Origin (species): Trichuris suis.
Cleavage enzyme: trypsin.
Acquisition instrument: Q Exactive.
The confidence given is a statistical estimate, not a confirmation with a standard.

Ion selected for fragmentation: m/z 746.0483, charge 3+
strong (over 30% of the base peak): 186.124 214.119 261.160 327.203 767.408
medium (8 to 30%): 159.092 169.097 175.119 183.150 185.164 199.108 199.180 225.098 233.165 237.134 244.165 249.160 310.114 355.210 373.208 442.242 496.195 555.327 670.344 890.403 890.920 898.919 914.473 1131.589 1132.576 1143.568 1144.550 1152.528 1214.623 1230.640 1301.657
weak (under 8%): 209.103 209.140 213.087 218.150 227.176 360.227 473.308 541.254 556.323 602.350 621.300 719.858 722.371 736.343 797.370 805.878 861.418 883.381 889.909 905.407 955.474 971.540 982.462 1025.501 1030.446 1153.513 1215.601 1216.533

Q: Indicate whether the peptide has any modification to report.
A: Modified: yes (deamidation on N7).

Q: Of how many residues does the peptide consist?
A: Residue count: 20.

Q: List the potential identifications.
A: NVIIWGN[Deamidated]HSATQFPDISHAK
Chance of being right: 95%

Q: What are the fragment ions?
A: 218.15: y2+; 355.21: y3+; 442.24: y4+; 555.33: y5+; 670.34: y6+; 767.41: y7+; 914.47: y8+; 1143.57: y10+; 1214.62: y11+; 1301.66: y12+; 719.86: y13++; 805.88: y15++; 898.92: y16++; 955.47: y17++; 214.12: b2+; 327.20: b3+; 1025.50: y9-NH3+; 797.37: y15-NH3++; 889.91: y16-H2O++; 890.40: y16-NH3++; 186.12: a2+; 199.18: int(II-CO); 209.10: int(HA); 213.09: int(PD); 225.10: int(HS); 227.18: int(II); 310.11: int(GN[Deamidated]H); 496.20: int(WGN[Deamidated]H); 621.30: int(PDISHA); 159.09: W immonium

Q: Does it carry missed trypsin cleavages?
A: There are none.

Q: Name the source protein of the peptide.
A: Malate dehydrogenase (M513_08209, A0A085N797), residues 181 to 200.